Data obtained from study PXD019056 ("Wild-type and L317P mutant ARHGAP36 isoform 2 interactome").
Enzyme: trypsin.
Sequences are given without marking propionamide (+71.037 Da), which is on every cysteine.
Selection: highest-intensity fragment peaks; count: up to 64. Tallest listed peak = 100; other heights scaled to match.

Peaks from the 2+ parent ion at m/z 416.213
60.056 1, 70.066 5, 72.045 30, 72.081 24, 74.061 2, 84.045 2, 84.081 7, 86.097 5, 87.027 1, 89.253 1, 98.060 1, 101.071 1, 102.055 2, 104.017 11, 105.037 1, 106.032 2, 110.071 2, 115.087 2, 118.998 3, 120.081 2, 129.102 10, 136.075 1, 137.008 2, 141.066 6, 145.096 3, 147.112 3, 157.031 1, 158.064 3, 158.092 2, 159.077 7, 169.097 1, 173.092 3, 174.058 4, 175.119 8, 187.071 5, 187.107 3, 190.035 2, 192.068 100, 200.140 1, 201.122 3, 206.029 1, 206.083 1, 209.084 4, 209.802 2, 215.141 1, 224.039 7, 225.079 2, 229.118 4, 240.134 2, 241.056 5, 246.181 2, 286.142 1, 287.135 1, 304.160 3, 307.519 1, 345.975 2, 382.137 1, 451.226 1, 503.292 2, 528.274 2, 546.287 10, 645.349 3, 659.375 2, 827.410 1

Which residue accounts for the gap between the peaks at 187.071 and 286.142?
Delta = 99.071; match: valine (V) (residue mass 99.068).

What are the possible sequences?
ADVELER [probable]

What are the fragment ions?
y1: 175.12
y2: 304.16
y4: 546.29
y5: 645.35
b2: 187.07
b3: 286.14
b5: 528.27
y1-17: 158.09
y2-17: 287.14
a2: 159.08
Imm-V: 72.08
Imm-E-18: 84.05
Imm-L/I: 86.10
Imm-E: 102.06

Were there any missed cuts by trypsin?
Missed sites: 0.

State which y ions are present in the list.
y1, y2, y4 and y5.

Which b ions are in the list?
b2, b3 and b5.

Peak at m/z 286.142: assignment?
The peak at m/z 286.142 is b3: the first 3 residues (ADV), charge 1+.